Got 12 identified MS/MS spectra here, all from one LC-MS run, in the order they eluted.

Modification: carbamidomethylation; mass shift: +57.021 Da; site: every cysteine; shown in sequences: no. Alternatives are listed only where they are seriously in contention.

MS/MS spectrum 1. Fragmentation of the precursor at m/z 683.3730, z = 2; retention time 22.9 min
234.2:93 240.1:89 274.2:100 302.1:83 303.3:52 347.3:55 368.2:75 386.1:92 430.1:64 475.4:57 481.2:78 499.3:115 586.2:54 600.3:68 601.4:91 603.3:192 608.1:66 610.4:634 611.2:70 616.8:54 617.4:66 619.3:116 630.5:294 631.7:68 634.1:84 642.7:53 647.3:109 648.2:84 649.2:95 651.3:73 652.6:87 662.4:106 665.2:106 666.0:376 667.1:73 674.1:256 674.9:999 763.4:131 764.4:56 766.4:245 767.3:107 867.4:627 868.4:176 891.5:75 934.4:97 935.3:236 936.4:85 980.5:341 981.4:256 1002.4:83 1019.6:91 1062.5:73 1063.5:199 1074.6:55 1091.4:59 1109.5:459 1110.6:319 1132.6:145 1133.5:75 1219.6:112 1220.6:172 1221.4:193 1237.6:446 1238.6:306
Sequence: KQEITYQQLSK
Probability: 99%
Explained intensity: 58%
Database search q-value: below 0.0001
Peak identities:
234.2 93 y2
240.1 89 b2-NH3
274.2 100 ?
302.1 83 y5²⁺
303.3 52 ?
347.3 55 y3
368.2 75 b3-H2O
386.1 92 b3
430.1 64 ?
475.4 57 y4
481.2 78 b4-H2O
499.3 115 b4
586.2 54 y5-NH3
600.3 68 b5
601.4 91 ?
603.3 192 y5
608.1 66 ?
610.4 634 b10²⁺ or y10-H2O²⁺
611.2 70 ?
616.8 54 ?
617.4 66 ?
619.3 116 y10²⁺
630.5 294 ?
631.7 68 ?
634.1 84 ?
642.7 53 ?
647.3 109 ?
648.2 84 ?
649.2 95 ?
651.3 73 ?
652.6 87 ?
662.4 106 ?
665.2 106 ?
666.0 376 ?
667.1 73 ?
674.1 256 ?
674.9 999 ?
763.4 131 b6
764.4 56 b6 M+1
766.4 245 y6
767.3 107 y6 M+1
867.4 627 y7
868.4 176 y7 M+1
891.5 75 b7
934.4 97 ?
935.3 236 ?
936.4 85 ?
980.5 341 y8
981.4 256 y8 M+1
1002.4 83 b8-NH3
1019.6 91 b8
1062.5 73 ?
1063.5 199 ?
1074.6 55 ?
1091.4 59 y9-H2O
1109.5 459 y9
1110.6 319 y9 M+1
1132.6 145 b9
1133.5 75 b9 M+1
1219.6 112 b10
1220.6 172 y10-NH3
1221.4 193 ?
1237.6 446 y10
1238.6 306 y10 M+1

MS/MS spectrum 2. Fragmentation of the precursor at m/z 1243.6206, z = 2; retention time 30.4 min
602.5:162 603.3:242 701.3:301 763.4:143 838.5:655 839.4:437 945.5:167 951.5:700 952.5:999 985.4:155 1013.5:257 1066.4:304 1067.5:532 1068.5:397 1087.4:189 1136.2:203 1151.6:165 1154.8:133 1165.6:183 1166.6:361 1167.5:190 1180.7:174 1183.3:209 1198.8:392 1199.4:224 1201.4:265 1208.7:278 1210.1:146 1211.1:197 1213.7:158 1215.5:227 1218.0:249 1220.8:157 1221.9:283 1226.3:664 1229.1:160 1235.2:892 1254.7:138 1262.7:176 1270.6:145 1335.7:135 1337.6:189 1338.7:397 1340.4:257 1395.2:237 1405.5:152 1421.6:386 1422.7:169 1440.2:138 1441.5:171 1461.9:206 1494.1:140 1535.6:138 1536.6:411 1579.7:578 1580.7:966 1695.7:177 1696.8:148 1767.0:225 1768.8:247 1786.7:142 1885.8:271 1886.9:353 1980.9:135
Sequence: SQVFSTAADNQTAVDIHVLQGER
Probability: 90%
Explained intensity: 22%
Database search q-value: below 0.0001
Peak identities:
602.5 162 ?
603.3 242 ?
701.3 301 y6
763.4 143 ?
838.5 655 y7
839.4 437 y7 M+1
945.5 167 ?
951.5 700 y8
952.5 999 ?
985.4 155 ?
1013.5 257 ?
1066.4 304 y9
1067.5 532 ?
1068.5 397 ?
1087.4 189 ?
1136.2 203 y21²⁺
1151.6 165 ?
1154.8 133 ?
1165.6 183 y10
1166.6 361 ?
1167.5 190 ?
1180.7 174 ?
1183.3 209 ?
1198.8 392 ?
1199.4 224 ?
1201.4 265 ?
1208.7 278 ?
1210.1 146 ?
1211.1 197 ?
1213.7 158 ?
1215.5 227 ?
1218.0 249 ?
1220.8 157 ?
1221.9 283 ?
1226.3 664 ?
1229.1 160 ?
1235.2 892 ?
1254.7 138 ?
1262.7 176 ?
1270.6 145 ?
1335.7 135 ?
1337.6 189 y12
1338.7 397 ?
1340.4 257 ?
1395.2 237 ?
1405.5 152 ?
1421.6 386 ?
1422.7 169 ?
1440.2 138 ?
1441.5 171 ?
1461.9 206 ?
1494.1 140 ?
1535.6 138 b15
1536.6 411 ?
1579.7 578 y14
1580.7 966 ?
1695.7 177 ?
1696.8 148 ?
1767.0 225 ?
1768.8 247 b17-NH3
1786.7 142 ?
1885.8 271 ?
1886.9 353 ?
1980.9 135 b19-NH3

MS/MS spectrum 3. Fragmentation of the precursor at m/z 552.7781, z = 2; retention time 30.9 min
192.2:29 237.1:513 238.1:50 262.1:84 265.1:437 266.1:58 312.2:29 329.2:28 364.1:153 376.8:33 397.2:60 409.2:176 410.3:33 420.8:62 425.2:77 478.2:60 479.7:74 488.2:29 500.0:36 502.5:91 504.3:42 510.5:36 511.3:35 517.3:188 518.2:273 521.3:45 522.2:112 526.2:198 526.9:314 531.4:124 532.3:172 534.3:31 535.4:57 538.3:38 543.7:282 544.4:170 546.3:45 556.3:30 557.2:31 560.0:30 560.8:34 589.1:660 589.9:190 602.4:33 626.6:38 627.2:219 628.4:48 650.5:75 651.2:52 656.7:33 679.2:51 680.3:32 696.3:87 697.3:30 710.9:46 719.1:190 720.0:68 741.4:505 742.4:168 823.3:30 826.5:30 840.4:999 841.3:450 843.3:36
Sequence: TYVNAFFSR
Probability: 99%
Explained intensity: 55%
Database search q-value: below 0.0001
Peak identities:
192.2 29 ?
237.1 513 a2
238.1 50 ?
262.1 84 y2
265.1 437 b2
266.1 58 ?
312.2 29 ?
329.2 28 ?
364.1 153 b3
376.8 33 ?
397.2 60 ?
409.2 176 y3
410.3 33 y3 M+1
420.8 62 ?
425.2 77 ?
478.2 60 b4
479.7 74 ?
488.2 29 ?
500.0 36 ?
502.5 91 y8²⁺
504.3 42 ?
510.5 36 ?
511.3 35 ?
517.3 188 ?
518.2 273 ?
521.3 45 ?
522.2 112 ?
526.2 198 ?
526.9 314 ?
531.4 124 ?
532.3 172 b5-NH3
534.3 31 ?
535.4 57 ?
538.3 38 y4-H2O
543.7 282 precursor-H2O²⁺
544.4 170 ?
546.3 45 ?
556.3 30 y4
557.2 31 ?
560.0 30 ?
560.8 34 ?
589.1 660 ?
589.9 190 ?
602.4 33 ?
626.6 38 ?
627.2 219 y5
628.4 48 y5 M+1
650.5 75 ?
651.2 52 ?
656.7 33 ?
679.2 51 b6-NH3
680.3 32 ?
696.3 87 b6
697.3 30 b6 M+1
710.9 46 ?
719.1 190 ?
720.0 68 ?
741.4 505 y6
742.4 168 y6 M+1
823.3 30 y7-NH3
826.5 30 ?
840.4 999 y7
841.3 450 y7 M+1
843.3 36 b7

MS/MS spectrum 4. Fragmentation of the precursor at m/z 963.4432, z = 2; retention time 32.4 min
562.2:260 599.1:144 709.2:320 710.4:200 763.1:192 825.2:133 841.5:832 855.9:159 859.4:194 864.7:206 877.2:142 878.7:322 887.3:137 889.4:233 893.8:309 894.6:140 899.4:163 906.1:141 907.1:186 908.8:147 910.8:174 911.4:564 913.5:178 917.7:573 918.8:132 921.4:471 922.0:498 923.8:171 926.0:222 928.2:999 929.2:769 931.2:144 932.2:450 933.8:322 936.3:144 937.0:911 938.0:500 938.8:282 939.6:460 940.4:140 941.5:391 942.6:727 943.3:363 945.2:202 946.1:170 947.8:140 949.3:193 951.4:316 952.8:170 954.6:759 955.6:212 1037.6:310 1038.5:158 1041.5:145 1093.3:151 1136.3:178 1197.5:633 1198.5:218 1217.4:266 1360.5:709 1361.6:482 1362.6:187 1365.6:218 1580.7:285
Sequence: MITGYYCTNIFSEQAK
Probability: 99%
Explained intensity: 28%
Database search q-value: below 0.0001
Peak identities:
562.2 260 y5
599.1 144 ?
709.2 320 y6
710.4 200 ?
763.1 192 ?
825.2 133 ?
841.5 832 y14²⁺
855.9 159 ?
859.4 194 ?
864.7 206 ?
877.2 142 ?
878.7 322 ?
887.3 137 ?
889.4 233 b7
893.8 309 ?
894.6 140 ?
899.4 163 ?
906.1 141 ?
907.1 186 ?
908.8 147 ?
910.8 174 ?
911.4 564 ?
913.5 178 ?
917.7 573 ?
918.8 132 ?
921.4 471 ?
922.0 498 ?
923.8 171 ?
926.0 222 ?
928.2 999 ?
929.2 769 ?
931.2 144 ?
932.2 450 ?
933.8 322 ?
936.3 144 y8
937.0 911 ?
938.0 500 ?
938.8 282 ?
939.6 460 ?
940.4 140 ?
941.5 391 ?
942.6 727 ?
943.3 363 ?
945.2 202 ?
946.1 170 ?
947.8 140 ?
949.3 193 ?
951.4 316 ?
952.8 170 ?
954.6 759 precursor-H2O²⁺
955.6 212 ?
1037.6 310 y9
1038.5 158 y9 M+1
1041.5 145 ?
1093.3 151 ?
1136.3 178 ?
1197.5 633 y10
1198.5 218 y10 M+1
1217.4 266 b10
1360.5 709 y11
1361.6 482 y11 M+1
1362.6 187 ?
1365.6 218 ?
1580.7 285 y13 or b13

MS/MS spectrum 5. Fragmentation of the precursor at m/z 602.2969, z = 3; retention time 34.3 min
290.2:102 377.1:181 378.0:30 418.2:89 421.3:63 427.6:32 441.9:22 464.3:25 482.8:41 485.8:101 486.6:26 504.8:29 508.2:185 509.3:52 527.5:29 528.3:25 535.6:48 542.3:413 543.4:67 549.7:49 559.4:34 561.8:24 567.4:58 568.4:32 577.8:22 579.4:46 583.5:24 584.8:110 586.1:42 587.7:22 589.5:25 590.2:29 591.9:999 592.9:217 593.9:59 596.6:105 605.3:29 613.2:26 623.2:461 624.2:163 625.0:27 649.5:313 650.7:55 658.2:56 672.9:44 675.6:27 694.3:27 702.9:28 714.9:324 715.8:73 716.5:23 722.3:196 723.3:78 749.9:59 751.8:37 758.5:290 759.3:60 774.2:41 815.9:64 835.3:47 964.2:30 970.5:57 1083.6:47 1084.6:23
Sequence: ERAEELLELVDMSDR
Probability: 99%
Explained intensity: 72%
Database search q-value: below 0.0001
Peak identities:
290.2 102 y2
377.1 181 y3
378.0 30 y3 M+1
418.2 89 y7²⁺
421.3 63 b7²⁺
427.6 32 ?
441.9 22 ?
464.3 25 ?
482.8 41 y8²⁺
485.8 101 b8²⁺
486.6 26 ?
504.8 29 ?
508.2 185 y4
509.3 52 y4 M+1
527.5 29 ?
528.3 25 ?
535.6 48 ?
542.3 413 b9²⁺
543.4 67 ?
549.7 49 ?
559.4 34 ?
561.8 24 ?
567.4 58 ?
568.4 32 ?
577.8 22 ?
579.4 46 ?
583.5 24 ?
584.8 110 ?
586.1 42 ?
587.7 22 ?
589.5 25 ?
590.2 29 ?
591.9 999 b10²⁺
592.9 217 ?
593.9 59 ?
596.6 105 precursor-H2O³⁺
605.3 29 ?
613.2 26 ?
623.2 461 y5
624.2 163 y5 M+1
625.0 27 ?
649.5 313 b11²⁺
650.7 55 ?
658.2 56 ?
672.9 44 ?
675.6 27 ?
694.3 27 ?
702.9 28 ?
714.9 324 b12²⁺
715.8 73 ?
716.5 23 ?
722.3 196 y6
723.3 78 y6 M+1
749.9 59 ?
751.8 37 ?
758.5 290 b13²⁺
759.3 60 ?
774.2 41 ?
815.9 64 b14²⁺
835.3 47 y7
964.2 30 ?
970.5 57 b8
1083.6 47 b9
1084.6 23 b9 M+1

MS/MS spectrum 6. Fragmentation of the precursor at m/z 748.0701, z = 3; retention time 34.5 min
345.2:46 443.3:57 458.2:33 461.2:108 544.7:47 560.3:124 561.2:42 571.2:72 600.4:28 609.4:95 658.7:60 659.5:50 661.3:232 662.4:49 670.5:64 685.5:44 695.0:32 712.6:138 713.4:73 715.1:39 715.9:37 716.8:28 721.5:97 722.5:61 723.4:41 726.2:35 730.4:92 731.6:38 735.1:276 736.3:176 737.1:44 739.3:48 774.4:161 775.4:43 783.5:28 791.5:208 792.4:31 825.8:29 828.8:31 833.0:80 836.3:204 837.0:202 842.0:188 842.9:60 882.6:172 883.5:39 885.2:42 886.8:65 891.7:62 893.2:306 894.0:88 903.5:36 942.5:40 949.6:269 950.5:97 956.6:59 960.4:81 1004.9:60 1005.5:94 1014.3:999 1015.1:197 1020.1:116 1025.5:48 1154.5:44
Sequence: SQELINQLVEKGELTVEQGK
Probability: 99%
Explained intensity: 62%
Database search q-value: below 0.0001
Peak identities:
345.2 46 b3
443.3 57 ?
458.2 33 b4
461.2 108 y4
544.7 47 y10²⁺
560.3 124 y5
561.2 42 y5 M+1
571.2 72 b5
600.4 28 ?
609.4 95 y11²⁺
658.7 60 y12²⁺
659.5 50 ?
661.3 232 y6
662.4 49 y6 M+1
670.5 64 ?
685.5 44 ?
695.0 32 ?
712.6 138 ?
713.4 73 ?
715.1 39 ?
715.9 37 ?
716.8 28 ?
721.5 97 ?
722.5 61 ?
723.4 41 ?
726.2 35 ?
730.4 92 ?
731.6 38 ?
735.1 276 b13²⁺
736.3 176 ?
737.1 44 ?
739.3 48 ?
774.4 161 y7
775.4 43 y7 M+1
783.5 28 ?
791.5 208 b14²⁺
792.4 31 ?
825.8 29 ?
828.8 31 ?
833.0 80 ?
836.3 204 y15²⁺
837.0 202 ?
842.0 188 b15²⁺
842.9 60 ?
882.6 172 b16-H2O²⁺
883.5 39 ?
885.2 42 ?
886.8 65 ?
891.7 62 ?
893.2 306 y16²⁺
894.0 88 ?
903.5 36 y8
942.5 40 y9-H2O
949.6 269 y17²⁺
950.5 97 ?
956.6 59 ?
960.4 81 y9
1004.9 60 ?
1005.5 94 ?
1014.3 999 y18²⁺
1015.1 197 ?
1020.1 116 b18²⁺
1025.5 48 b9
1154.5 44 b10

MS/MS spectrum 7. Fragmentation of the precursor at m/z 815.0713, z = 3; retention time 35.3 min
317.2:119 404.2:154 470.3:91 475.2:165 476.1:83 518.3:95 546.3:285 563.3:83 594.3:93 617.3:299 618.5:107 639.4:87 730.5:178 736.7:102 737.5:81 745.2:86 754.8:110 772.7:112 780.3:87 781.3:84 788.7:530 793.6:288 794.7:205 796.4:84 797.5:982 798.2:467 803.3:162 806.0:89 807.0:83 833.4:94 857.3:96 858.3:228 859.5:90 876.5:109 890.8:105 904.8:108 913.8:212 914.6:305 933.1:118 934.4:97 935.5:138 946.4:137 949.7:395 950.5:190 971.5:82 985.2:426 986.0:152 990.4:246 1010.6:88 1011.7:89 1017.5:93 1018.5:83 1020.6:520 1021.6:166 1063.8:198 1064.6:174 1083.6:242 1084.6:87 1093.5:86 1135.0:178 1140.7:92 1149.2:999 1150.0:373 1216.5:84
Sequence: YAQTDLDQGTTDYLQLAAASGIK
Probability: 99%
Explained intensity: 48%
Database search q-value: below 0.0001
Peak identities:
317.2 119 y3
404.2 154 y4
470.3 91 ?
475.2 165 y5
476.1 83 ?
518.3 95 ?
546.3 285 y6
563.3 83 ?
594.3 93 ?
617.3 299 y7
618.5 107 y7 M+1
639.4 87 ?
730.5 178 y8
736.7 102 ?
737.5 81 ?
745.2 86 ?
754.8 110 y15²⁺
772.7 112 ?
780.3 87 ?
781.3 84 ?
788.7 530 ?
793.6 288 b14²⁺
794.7 205 ?
796.4 84 ?
797.5 982 ?
798.2 467 ?
803.3 162 ?
806.0 89 ?
807.0 83 ?
833.4 94 ?
857.3 96 b15²⁺
858.3 228 y9
859.5 90 y9 M+1
876.5 109 y17²⁺
890.8 105 ?
904.8 108 ?
913.8 212 b16²⁺
914.6 305 ?
933.1 118 y18²⁺
934.4 97 ?
935.5 138 b8
946.4 137 ?
949.7 395 b17²⁺
950.5 190 ?
971.5 82 y10
985.2 426 b18²⁺
986.0 152 ?
990.4 246 y19²⁺
1010.6 88 ?
1011.7 89 b19-H2O²⁺
1017.5 93 ?
1018.5 83 ?
1020.6 520 b19²⁺
1021.6 166 ?
1063.8 198 ?
1064.6 174 ?
1083.6 242 b21-H2O²⁺
1084.6 87 ?
1093.5 86 b10
1135.0 178 ?
1140.7 92 y22²⁺
1149.2 999 b22²⁺
1150.0 373 ?
1216.5 84 ?

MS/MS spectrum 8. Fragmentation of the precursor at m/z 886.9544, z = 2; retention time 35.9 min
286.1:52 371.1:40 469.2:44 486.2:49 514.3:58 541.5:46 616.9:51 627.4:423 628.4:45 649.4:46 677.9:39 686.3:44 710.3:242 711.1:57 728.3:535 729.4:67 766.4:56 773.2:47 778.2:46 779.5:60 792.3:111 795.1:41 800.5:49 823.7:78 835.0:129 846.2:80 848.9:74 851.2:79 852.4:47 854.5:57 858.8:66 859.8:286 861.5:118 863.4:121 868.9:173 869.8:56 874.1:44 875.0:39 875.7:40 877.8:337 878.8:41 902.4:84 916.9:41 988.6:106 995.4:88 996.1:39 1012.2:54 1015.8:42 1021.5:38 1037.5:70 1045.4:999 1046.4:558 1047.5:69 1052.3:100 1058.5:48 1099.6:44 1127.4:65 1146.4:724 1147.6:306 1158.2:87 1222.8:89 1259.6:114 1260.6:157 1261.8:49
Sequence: GDVELLTPGIEMIEEK
Probability: 90%
Explained intensity: 57%
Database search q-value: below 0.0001
Peak identities:
286.1 52 ?
371.1 40 ?
469.2 44 ?
486.2 49 a5
514.3 58 ?
541.5 46 ?
616.9 51 ?
627.4 423 b6
628.4 45 b6 M+1
649.4 46 y5
677.9 39 ?
686.3 44 ?
710.3 242 b7-H2O
711.1 57 ?
728.3 535 b7
729.4 67 b7 M+1
766.4 56 ?
773.2 47 ?
778.2 46 y6
779.5 60 ?
792.3 111 ?
795.1 41 ?
800.5 49 ?
823.7 78 ?
835.0 129 ?
846.2 80 ?
848.9 74 ?
851.2 79 ?
852.4 47 ?
854.5 57 ?
858.8 66 ?
859.8 286 ?
861.5 118 ?
863.4 121 ?
868.9 173 ?
869.8 56 ?
874.1 44 ?
875.0 39 ?
875.7 40 ?
877.8 337 precursor-H2O²⁺
878.8 41 ?
902.4 84 ?
916.9 41 ?
988.6 106 ?
995.4 88 b10
996.1 39 ?
1012.2 54 ?
1015.8 42 ?
1021.5 38 ?
1037.5 70 ?
1045.4 999 y9
1046.4 558 y9 M+1
1047.5 69 ?
1052.3 100 ?
1058.5 48 ?
1099.6 44 ?
1127.4 65 ?
1146.4 724 y10
1147.6 306 y10 M+1
1158.2 87 ?
1222.8 89 ?
1259.6 114 y11
1260.6 157 ?
1261.8 49 ?

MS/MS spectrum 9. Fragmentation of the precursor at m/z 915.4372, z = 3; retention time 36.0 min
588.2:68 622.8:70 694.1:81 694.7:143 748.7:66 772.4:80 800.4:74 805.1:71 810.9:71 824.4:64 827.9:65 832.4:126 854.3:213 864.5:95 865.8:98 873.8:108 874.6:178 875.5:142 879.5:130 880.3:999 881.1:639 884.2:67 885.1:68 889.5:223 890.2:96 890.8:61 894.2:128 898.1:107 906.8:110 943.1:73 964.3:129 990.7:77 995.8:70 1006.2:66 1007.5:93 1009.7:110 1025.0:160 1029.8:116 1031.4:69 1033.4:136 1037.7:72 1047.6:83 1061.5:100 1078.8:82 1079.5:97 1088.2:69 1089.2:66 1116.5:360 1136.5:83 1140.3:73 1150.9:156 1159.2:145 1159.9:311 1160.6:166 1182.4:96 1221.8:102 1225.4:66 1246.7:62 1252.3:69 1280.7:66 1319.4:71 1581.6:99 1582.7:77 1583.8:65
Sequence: ALEISGCSAQEVIHIGDSMASDVAGAR
Probability: 99%
Explained intensity: 27%
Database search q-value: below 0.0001
Peak identities:
588.2 68 y6
622.8 70 ?
694.1 81 y14²⁺
694.7 143 ?
748.7 66 b14²⁺
772.4 80 ?
800.4 74 ?
805.1 71 ?
810.9 71 ?
824.4 64 b16-H2O²⁺
827.9 65 ?
832.4 126 ?
854.3 213 y25³⁺
864.5 95 y17²⁺
865.8 98 ?
873.8 108 ?
874.6 178 ?
875.5 142 ?
879.5 130 ?
880.3 999 ?
881.1 639 ?
884.2 67 ?
885.1 68 ?
889.5 223 b9
890.2 96 ?
890.8 61 b17²⁺
894.2 128 ?
898.1 107 ?
906.8 110 ?
943.1 73 ?
964.3 129 y19²⁺ or y10
990.7 77 ?
995.8 70 ?
1006.2 66 ?
1007.5 93 y20²⁺
1009.7 110 ?
1025.0 160 ?
1029.8 116 ?
1031.4 69 ?
1033.4 136 ?
1037.7 72 ?
1047.6 83 ?
1061.5 100 y11-H2O
1078.8 82 ?
1079.5 97 y11
1088.2 69 ?
1089.2 66 ?
1116.5 360 y22²⁺
1136.5 83 y12
1140.3 73 ?
1150.9 156 ?
1159.2 145 ?
1159.9 311 y23²⁺
1160.6 166 ?
1182.4 96 ?
1221.8 102 b24²⁺
1225.4 66 ?
1246.7 62 ?
1252.3 69 ?
1280.7 66 y25²⁺
1319.4 71 ?
1581.6 99 ?
1582.7 77 ?
1583.8 65 ?

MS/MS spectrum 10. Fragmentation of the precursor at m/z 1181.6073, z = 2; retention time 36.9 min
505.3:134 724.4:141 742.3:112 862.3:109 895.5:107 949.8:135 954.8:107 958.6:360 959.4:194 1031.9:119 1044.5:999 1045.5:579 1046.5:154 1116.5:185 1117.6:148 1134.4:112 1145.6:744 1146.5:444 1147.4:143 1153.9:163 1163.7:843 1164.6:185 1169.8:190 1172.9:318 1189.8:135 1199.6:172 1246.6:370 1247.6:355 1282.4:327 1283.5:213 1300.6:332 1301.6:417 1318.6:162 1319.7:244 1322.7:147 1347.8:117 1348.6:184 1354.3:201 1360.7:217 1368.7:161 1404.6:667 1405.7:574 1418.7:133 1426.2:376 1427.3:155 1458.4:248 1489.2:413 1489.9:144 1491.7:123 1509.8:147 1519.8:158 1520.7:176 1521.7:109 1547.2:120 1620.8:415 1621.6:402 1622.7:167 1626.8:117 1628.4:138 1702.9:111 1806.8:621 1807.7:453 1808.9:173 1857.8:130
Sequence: LTLEVWTDGTTTPEEALSLSAK
Probability: 90%
Explained intensity: 56%
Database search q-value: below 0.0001
Peak identities:
505.3 134 y5
724.4 141 b6-H2O
742.3 112 b6
862.3 109 ?
895.5 107 ?
949.8 135 ?
954.8 107 ?
958.6 360 b8
959.4 194 b8 M+1
1031.9 119 ?
1044.5 999 y10
1045.5 579 y10 M+1
1046.5 154 ?
1116.5 185 b10
1117.6 148 b10 M+1
1134.4 112 ?
1145.6 744 y11
1146.5 444 y11 M+1
1147.4 143 ?
1153.9 163 ?
1163.7 843 ?
1164.6 185 ?
1169.8 190 ?
1172.9 318 precursor-H2O²⁺
1189.8 135 ?
1199.6 172 b11-H2O
1246.6 370 y12
1247.6 355 y12 M+1
1282.4 327 ?
1283.5 213 ?
1300.6 332 b12-H2O
1301.6 417 ?
1318.6 162 b12
1319.7 244 ?
1322.7 147 ?
1347.8 117 y13
1348.6 184 ?
1354.3 201 ?
1360.7 217 ?
1368.7 161 ?
1404.6 667 y14
1405.7 574 y14 M+1
1418.7 133 ?
1426.2 376 ?
1427.3 155 ?
1458.4 248 ?
1489.2 413 ?
1489.9 144 ?
1491.7 123 ?
1509.8 147 ?
1519.8 158 y15
1520.7 176 y15 M+1
1521.7 109 ?
1547.2 120 ?
1620.8 415 y16
1621.6 402 y16 M+1
1622.7 167 ?
1626.8 117 ?
1628.4 138 ?
1702.9 111 ?
1806.8 621 y17
1807.7 453 y17 M+1
1808.9 173 ?
1857.8 130 b17

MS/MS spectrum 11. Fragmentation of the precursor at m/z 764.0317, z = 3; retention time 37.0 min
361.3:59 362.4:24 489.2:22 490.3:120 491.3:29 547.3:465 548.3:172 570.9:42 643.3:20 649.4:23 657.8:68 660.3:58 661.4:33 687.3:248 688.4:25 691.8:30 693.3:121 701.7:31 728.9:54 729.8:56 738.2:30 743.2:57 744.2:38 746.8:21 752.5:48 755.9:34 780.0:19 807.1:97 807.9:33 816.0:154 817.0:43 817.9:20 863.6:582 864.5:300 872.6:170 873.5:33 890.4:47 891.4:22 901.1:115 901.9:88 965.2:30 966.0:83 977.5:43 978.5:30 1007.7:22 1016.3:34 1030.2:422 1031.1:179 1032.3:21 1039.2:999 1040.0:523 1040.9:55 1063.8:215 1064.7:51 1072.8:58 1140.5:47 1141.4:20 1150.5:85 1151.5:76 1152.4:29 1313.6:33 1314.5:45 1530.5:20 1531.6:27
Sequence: NVPFFSDEDVYSETLGETIK
Probability: 90%
Explained intensity: 59%
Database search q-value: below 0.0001
Peak identities:
361.3 59 y3
362.4 24 ?
489.2 22 y9²⁺
490.3 120 y4
491.3 29 y4 M+1
547.3 465 y5
548.3 172 y5 M+1
570.9 42 y10²⁺
643.3 20 y6-NH3
649.4 23 ?
657.8 68 ?
660.3 58 y6
661.4 33 y6 M+1
687.3 248 ?
688.4 25 ?
691.8 30 b12-H2O²⁺
693.3 121 ?
701.7 31 ?
728.9 54 ?
729.8 56 ?
738.2 30 ?
743.2 57 ?
744.2 38 ?
746.8 21 ?
752.5 48 ?
755.9 34 ?
780.0 19 ?
807.1 97 b14-H2O²⁺
807.9 33 ?
816.0 154 b14²⁺
817.0 43 ?
817.9 20 ?
863.6 582 b15-H2O²⁺
864.5 300 ?
872.6 170 b15²⁺
873.5 33 ?
890.4 47 y8
891.4 22 y8 M+1
901.1 115 b16²⁺
901.9 88 ?
965.2 30 ?
966.0 83 ?
977.5 43 y9
978.5 30 y9 M+1
1007.7 22 ?
1016.3 34 ?
1030.2 422 y18-H2O²⁺
1031.1 179 ?
1032.3 21 ?
1039.2 999 y18²⁺
1040.0 523 ?
1040.9 55 ?
1063.8 215 ?
1064.7 51 ?
1072.8 58 ?
1140.5 47 y10
1141.4 20 y10 M+1
1150.5 85 b10
1151.5 76 b10 M+1
1152.4 29 ?
1313.6 33 b11
1314.5 45 ?
1530.5 20 ?
1531.6 27 ?

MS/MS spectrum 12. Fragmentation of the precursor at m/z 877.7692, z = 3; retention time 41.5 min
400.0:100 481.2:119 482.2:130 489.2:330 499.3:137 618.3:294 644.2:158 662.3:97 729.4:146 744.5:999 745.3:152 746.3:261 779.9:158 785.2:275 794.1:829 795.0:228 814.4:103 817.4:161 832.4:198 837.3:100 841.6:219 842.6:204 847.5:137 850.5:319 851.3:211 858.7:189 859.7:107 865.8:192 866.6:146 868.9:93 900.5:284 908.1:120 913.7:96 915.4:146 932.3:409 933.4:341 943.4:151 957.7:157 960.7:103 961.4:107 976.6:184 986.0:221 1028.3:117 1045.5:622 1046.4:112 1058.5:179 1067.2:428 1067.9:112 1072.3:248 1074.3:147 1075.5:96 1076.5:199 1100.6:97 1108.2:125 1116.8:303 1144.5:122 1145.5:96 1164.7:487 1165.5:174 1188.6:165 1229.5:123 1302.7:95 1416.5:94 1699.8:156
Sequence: EAAQVYGIEIVENAVLDAQENAER
Probability: 99%
Explained intensity: 65%
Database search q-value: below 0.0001
Peak identities:
400.0 100 ?
481.2 119 b5-H2O or b9²⁺
482.2 130 b5-NH3
489.2 330 y4
499.3 137 b5
618.3 294 y5
644.2 158 b6-H2O
662.3 97 b6
729.4 146 ?
744.5 999 b14²⁺
745.3 152 ?
746.3 261 y6
779.9 158 ?
785.2 275 ?
794.1 829 b15²⁺
795.0 228 ?
814.4 103 b8-H2O
817.4 161 y7
832.4 198 b8
837.3 100 ?
841.6 219 b16-H2O²⁺
842.6 204 ?
847.5 137 ?
850.5 319 b16²⁺
851.3 211 ?
858.7 189 ?
859.7 107 ?
865.8 192 ?
866.6 146 ?
868.9 93 ?
900.5 284 y16²⁺
908.1 120 b17²⁺
913.7 96 ?
915.4 146 y8-NH3
932.3 409 y8
933.4 341 ?
943.4 151 b18²⁺ or b9-H2O
957.7 157 ?
960.7 103 ?
961.4 107 b9
976.6 184 y18-H2O²⁺
986.0 221 y18²⁺
1028.3 117 ?
1045.5 622 y9
1046.4 112 y9 M+1
1058.5 179 ?
1067.2 428 y19²⁺
1067.9 112 ?
1072.3 248 b20²⁺
1074.3 147 ?
1075.5 96 ?
1076.5 199 ?
1100.6 97 ?
1108.2 125 ?
1116.8 303 y20²⁺
1144.5 122 y10
1145.5 96 y10 M+1
1164.7 487 b22²⁺
1165.5 174 ?
1188.6 165 ?
1229.5 123 b23²⁺
1302.7 95 b12
1416.5 94 ?
1699.8 156 b16

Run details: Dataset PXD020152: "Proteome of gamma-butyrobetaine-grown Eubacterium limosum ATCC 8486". The sample is from Eubacterium limosum. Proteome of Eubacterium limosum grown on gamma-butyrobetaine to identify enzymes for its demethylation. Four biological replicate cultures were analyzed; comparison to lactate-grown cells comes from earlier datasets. Sample conditions: strain: ATCC 8486; genome: CP019962.1; material: cells; treatment: gamma-butyrobetaine as growth substrate; dose: 50 mM; medium: defined anaerobic low salt medium. The digesting enzyme was trypsin. The experiment used Orbitrap Fusion as its mass spectrometer. The fragment scans are low resolution (about ±0.5 m/z).